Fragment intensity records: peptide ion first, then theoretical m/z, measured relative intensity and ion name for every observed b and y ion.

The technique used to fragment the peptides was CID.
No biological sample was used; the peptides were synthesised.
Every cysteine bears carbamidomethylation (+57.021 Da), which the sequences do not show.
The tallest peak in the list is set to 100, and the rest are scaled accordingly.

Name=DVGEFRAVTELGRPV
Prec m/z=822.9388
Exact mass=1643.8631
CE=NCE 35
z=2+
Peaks
m/z 428.262; int 1.0; id y4 / m/z 541.346; int 11.0; id y5 / m/z 622.859; int 17.0; id y11²⁺ / m/z 670.388; int 2.0; id y6 / m/z 704.336; int 3.0; id b6 /
m/z 715.873; int 35.0; id b13²⁺ / m/z 764.399; int 3.0; id b14²⁺ / m/z 765.425; int 100.0; id y14²⁺ / m/z 771.436; int 5.0; id y7 / m/z 775.373; int 1.0; id b7 /
m/z 870.504; int 3.0; id y8 / m/z 874.442; int 2.0; id b8 / m/z 941.541; int 8.0; id y9 / m/z 975.489; int 1.0; id b9 / m/z 1104.532; int 12.0; id b10 /
m/z 1217.616; int 2.0; id b11 / m/z 1274.638; int 2.0; id b12

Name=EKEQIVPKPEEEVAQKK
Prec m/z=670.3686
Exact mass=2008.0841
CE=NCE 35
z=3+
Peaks
m/z 258.145; int 6.0; id b2 / m/z 275.208; int 7.0; id y2 / m/z 351.711; int 8.0; id y6²⁺ / m/z 387.187; int 10.0; id b3 / m/z 403.266; int 1.0; id y3 /
m/z 412.729; int 2.0; id b7²⁺ / m/z 474.303; int 5.0; id y4 / m/z 480.753; int 7.0; id y8²⁺ / m/z 515.246; int 7.0; id b4 / m/z 529.280; int 53.0; id y9²⁺ /
m/z 573.372; int 7.0; id y5 / m/z 593.327; int 14.0; id y10²⁺ / m/z 628.330; int 25.0; id b5 / m/z 641.854; int 65.0; id y11²⁺ / m/z 654.346; int 2.0; id b11²⁺ /
m/z 691.388; int 100.0; id y12²⁺ / m/z 702.414; int 6.0; id y6 / m/z 718.867; int 3.0; id b12²⁺ / m/z 727.398; int 11.0; id b6 / m/z 747.930; int 44.0; id y13²⁺ /
m/z 768.401; int 3.0; id b13²⁺ / m/z 803.920; int 16.0; id b14²⁺ / m/z 811.959; int 35.0; id y14²⁺ / m/z 824.451; int 4.0; id b7 / m/z 831.457; int 8.0; id y7 /
m/z 867.949; int 26.0; id b15²⁺ / m/z 876.481; int 58.0; id y15²⁺ / m/z 931.997; int 14.0; id b16²⁺ / m/z 940.528; int 10.0; id y16²⁺ / m/z 952.546; int 4.0; id b8 /
m/z 960.500; int 2.0; id y8 / m/z 1057.552; int 34.0; id y9 / m/z 1282.700; int 8.0; id y11

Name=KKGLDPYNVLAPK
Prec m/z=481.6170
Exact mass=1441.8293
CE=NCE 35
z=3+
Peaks
m/z 214.647; int 2.0; id y4²⁺ / m/z 244.166; int 9.0; id y2 / m/z 257.197; int 3.0; id b2 / m/z 264.181; int 1.0; id y5²⁺ / m/z 271.668; int 15.0; id b5²⁺ /
m/z 315.203; int 11.0; id y3 / m/z 320.195; int 2.0; id b6²⁺ / m/z 321.203; int 3.0; id y6²⁺ / m/z 401.727; int 30.0; id b7²⁺ / m/z 402.734; int 15.0; id y7²⁺ /
m/z 427.303; int 3.0; id b4 / m/z 428.287; int 37.0; id y4 / m/z 451.261; int 100.0; id y8²⁺ / m/z 458.748; int 11.0; id b8²⁺ / m/z 508.282; int 19.0; id b9²⁺ /
m/z 508.774; int 12.0; id y9²⁺ / m/z 527.355; int 17.0; id y5 / m/z 542.330; int 38.0; id b5 / m/z 564.824; int 14.0; id b10²⁺ / m/z 565.316; int 13.0; id y10²⁺ /
m/z 593.827; int 2.0; id y11²⁺ / m/z 600.343; int 9.0; id b11²⁺ / m/z 639.382; int 3.0; id b6 / m/z 641.398; int 44.0; id y6 / m/z 648.869; int 3.0; id b12²⁺ /
m/z 657.874; int 5.0; id y12²⁺ / m/z 802.446; int 3.0; id b7 / m/z 804.461; int 4.0; id y7 / m/z 901.514; int 11.0; id y8 / m/z 916.489; int 1.0; id b8

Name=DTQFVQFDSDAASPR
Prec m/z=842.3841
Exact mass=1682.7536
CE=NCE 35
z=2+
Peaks
m/z 272.172; int 21.0; id y2 / m/z 345.140; int 6.0; id b3 / m/z 359.204; int 54.0; id y3 / m/z 430.241; int 11.0; id y4 / m/z 492.209; int 25.0; id b4 /
m/z 501.278; int 11.0; id y5 / m/z 547.249; int 2.0; id y10²⁺ / m/z 591.277; int 40.0; id b5 / m/z 616.305; int 10.0; id y6 / m/z 670.318; int 2.0; id y12²⁺ /
m/z 703.337; int 17.0; id y7 / m/z 719.336; int 17.0; id b6 / m/z 734.347; int 19.0; id y13²⁺ / m/z 784.871; int 6.0; id y14²⁺ / m/z 818.364; int 32.0; id y8 /
m/z 866.404; int 19.0; id b7 / m/z 965.432; int 65.0; id y9 / m/z 981.431; int 10.0; id b8 / m/z 1068.463; int 7.0; id b9 / m/z 1093.491; int 100.0; id y10 /
m/z 1183.490; int 7.0; id b10 / m/z 1192.559; int 33.0; id y11 / m/z 1254.527; int 13.0; id b11 / m/z 1325.564; int 71.0; id b12 / m/z 1339.628; int 15.0; id y12 /
m/z 1412.596; int 37.0; id b13 / m/z 1509.649; int 2.0; id b14

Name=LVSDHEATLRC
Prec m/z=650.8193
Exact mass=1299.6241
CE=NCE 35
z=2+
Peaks
m/z 213.160; int 4.0; id b2 / m/z 300.192; int 1.0; id b3 / m/z 335.150; int 7.0; id y2 / m/z 415.219; int 2.0; id b4 / m/z 443.714; int 38.0; id y7²⁺ /
m/z 448.234; int 9.0; id y3 / m/z 483.748; int 2.0; id b9²⁺ / m/z 501.227; int 9.0; id y8²⁺ / m/z 544.743; int 100.0; id y9²⁺ / m/z 549.281; int 19.0; id y4 /
m/z 552.278; int 12.0; id b5 / m/z 561.799; int 56.0; id b10²⁺ / m/z 594.277; int 23.0; id y10²⁺ / m/z 620.318; int 47.0; id y5 / m/z 681.320; int 16.0; id b6 /
m/z 749.361; int 35.0; id y6 / m/z 752.357; int 9.0; id b7 / m/z 853.405; int 5.0; id b8 / m/z 886.420; int 26.0; id y7 / m/z 966.489; int 6.0; id b9 /
m/z 1001.447; int 8.0; id y8 / m/z 1088.479; int 35.0; id y9 / m/z 1122.590; int 5.0; id b10

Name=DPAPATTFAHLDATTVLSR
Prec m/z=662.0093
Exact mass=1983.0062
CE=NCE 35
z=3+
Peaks
m/z 213.087; int 3.0; id b2 / m/z 284.124; int 15.0; id b3 / m/z 375.235; int 1.0; id y3 / m/z 474.303; int 1.0; id y4 / m/z 505.241; int 2.0; id b10²⁺ /
m/z 556.807; int 1.0; id y10²⁺ / m/z 561.783; int 5.0; id b11²⁺ / m/z 575.351; int 2.0; id y5 / m/z 619.296; int 1.0; id b12²⁺ / m/z 676.399; int 2.0; id y6 /
m/z 716.383; int 5.0; id y13²⁺ / m/z 747.436; int 3.0; id y7 / m/z 766.907; int 7.0; id y14²⁺ / m/z 802.426; int 6.0; id y15²⁺ / m/z 850.952; int 100.0; id y16²⁺ /
m/z 862.463; int 4.0; id y8 / m/z 886.471; int 20.0; id y17²⁺ / m/z 975.547; int 2.0; id y9

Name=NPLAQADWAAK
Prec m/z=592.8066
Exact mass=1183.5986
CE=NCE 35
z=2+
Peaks
m/z 212.103; int 7.0; id b2 / m/z 218.150; int 5.0; id y2 / m/z 289.187; int 7.0; id y3 / m/z 295.650; int 2.0; id y5²⁺ / m/z 325.187; int 25.0; id b3 /
m/z 395.198; int 7.0; id y7²⁺ / m/z 396.224; int 23.0; id b4 / m/z 430.717; int 5.0; id y8²⁺ / m/z 475.266; int 31.0; id y4 / m/z 487.259; int 22.0; id y9²⁺ /
m/z 524.283; int 23.0; id b5 / m/z 535.785; int 84.0; id y10²⁺ / m/z 661.330; int 52.0; id y6 / m/z 710.347; int 20.0; id b7 / m/z 789.389; int 100.0; id y7 /
m/z 860.426; int 90.0; id y8 / m/z 896.426; int 8.0; id b8 / m/z 967.463; int 11.0; id b9 / m/z 973.510; int 16.0; id y9 / m/z 1038.500; int 11.0; id b10

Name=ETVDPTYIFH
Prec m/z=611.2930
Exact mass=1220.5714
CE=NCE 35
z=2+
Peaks
m/z 231.098; int 4.0; id b2 / m/z 303.145; int 13.0; id y2 / m/z 330.166; int 2.0; id b3 / m/z 389.200; int 22.0; id y6²⁺ / m/z 416.229; int 35.0; id y3 /
m/z 445.193; int 9.0; id b4 / m/z 446.714; int 18.0; id y7²⁺ / m/z 496.248; int 15.0; id y8²⁺ / m/z 542.246; int 4.0; id b5 / m/z 546.772; int 4.0; id y9²⁺ /
m/z 579.293; int 25.0; id y4 / m/z 680.340; int 6.0; id y5 / m/z 777.393; int 100.0; id y6 / m/z 806.357; int 4.0; id b7 / m/z 892.420; int 34.0; id y7 /
m/z 919.441; int 2.0; id b8 / m/z 991.488; int 15.0; id y8

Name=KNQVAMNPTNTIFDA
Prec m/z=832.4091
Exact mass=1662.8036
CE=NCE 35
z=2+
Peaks
m/z 243.145; int 1.0; id b2 / m/z 352.150; int 21.0; id y3 / m/z 371.204; int 3.0; id b3 / m/z 465.234; int 5.0; id y4 / m/z 470.272; int 19.0; id b4 /
m/z 541.309; int 16.0; id b5 / m/z 566.282; int 5.0; id y5 / m/z 600.296; int 12.0; id b11²⁺ / m/z 656.838; int 31.0; id b12²⁺ / m/z 672.350; int 73.0; id b6 /
m/z 680.325; int 7.0; id y6 / m/z 730.372; int 59.0; id b13²⁺ / m/z 781.373; int 3.0; id y7 / m/z 786.393; int 94.0; id b7 / m/z 787.885; int 87.0; id b14²⁺ /
m/z 878.425; int 100.0; id y8 / m/z 883.445; int 3.0; id b8 / m/z 984.493; int 14.0; id b9 / m/z 992.468; int 54.0; id y9 / m/z 1098.536; int 20.0; id b10 /
m/z 1123.509; int 13.0; id y10 / m/z 1194.546; int 30.0; id y11 / m/z 1199.584; int 16.0; id b11 / m/z 1293.614; int 6.0; id y12 / m/z 1312.668; int 66.0; id b12 /
m/z 1421.673; int 2.0; id y13

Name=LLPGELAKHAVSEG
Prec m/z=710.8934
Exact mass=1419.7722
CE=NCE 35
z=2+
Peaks
m/z 292.114; int 2.0; id y3 / m/z 391.182; int 1.0; id y4 / m/z 510.292; int 2.0; id b5 / m/z 515.806; int 3.0; id b10²⁺ / m/z 565.340; int 8.0; id b11²⁺ /
m/z 597.809; int 100.0; id y12²⁺ / m/z 608.856; int 5.0; id b12²⁺ / m/z 623.376; int 2.0; id b6 / m/z 654.351; int 5.0; id y13²⁺ / m/z 673.377; int 6.0; id b13²⁺ /
m/z 694.413; int 4.0; id b7 / m/z 727.373; int 3.0; id y7 / m/z 798.410; int 4.0; id y8 / m/z 822.508; int 1.0; id b8 / m/z 911.495; int 3.0; id y9 /
m/z 959.567; int 2.0; id b9 / m/z 1030.604; int 3.0; id b10 / m/z 1097.559; int 1.0; id y11 / m/z 1129.673; int 4.0; id b11 / m/z 1194.611; int 7.0; id y12

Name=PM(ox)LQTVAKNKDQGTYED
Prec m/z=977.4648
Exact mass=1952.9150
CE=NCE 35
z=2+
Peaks
m/z 358.180; int 9.0; id b3 / m/z 426.151; int 4.0; id y3 / m/z 486.238; int 19.0; id b4 / m/z 584.220; int 5.0; id y5 / m/z 587.286; int 5.0; id b5 /
m/z 634.791; int 1.0; id y11²⁺ / m/z 685.858; int 6.0; id b12²⁺ / m/z 686.354; int 16.0; id b6 / m/z 712.278; int 40.0; id y6 / m/z 714.369; int 6.0; id b13²⁺ /
m/z 734.849; int 2.0; id y13²⁺ / m/z 757.391; int 10.0; id b7 / m/z 764.893; int 25.0; id b14²⁺ / m/z 798.879; int 2.0; id y14²⁺ / m/z 827.305; int 11.0; id y7 /
m/z 846.425; int 46.0; id b15²⁺ / m/z 855.421; int 23.0; id y15²⁺ / m/z 885.486; int 14.0; id b8 / m/z 910.946; int 100.0; id b16²⁺ / m/z 928.938; int 15.0; id y16²⁺ /
m/z 955.400; int 18.0; id y8 / m/z 999.529; int 5.0; id b9 / m/z 1069.443; int 34.0; id y9 / m/z 1127.624; int 17.0; id b10 / m/z 1197.538; int 26.0; id y10 /
m/z 1242.651; int 50.0; id b11 / m/z 1268.575; int 44.0; id y11 / m/z 1367.644; int 12.0; id y12 / m/z 1370.710; int 11.0; id b12 / m/z 1427.731; int 2.0; id b13 /
m/z 1468.691; int 12.0; id y13 / m/z 1528.779; int 2.0; id b14 / m/z 1596.750; int 2.0; id y14 / m/z 1709.834; int 4.0; id y15

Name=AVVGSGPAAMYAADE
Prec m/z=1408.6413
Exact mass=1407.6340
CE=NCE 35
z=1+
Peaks
m/z 405.162; int 2.0; id y4 / m/z 568.225; int 5.0; id y5 / m/z 639.346; int 7.0; id b8 / m/z 699.265; int 6.0; id y6 / m/z 710.383; int 23.0; id b9 /
m/z 770.303; int 10.0; id y7 / m/z 841.340; int 44.0; id y8 / m/z 938.392; int 38.0; id y9 / m/z 995.414; int 44.0; id y10 / m/z 1004.487; int 59.0; id b11 /
m/z 1075.524; int 61.0; id b12 / m/z 1082.446; int 12.0; id y11 / m/z 1139.467; int 100.0; id y12 / m/z 1146.561; int 68.0; id b13 / m/z 1238.536; int 75.0; id y13 /
m/z 1261.588; int 92.0; id b14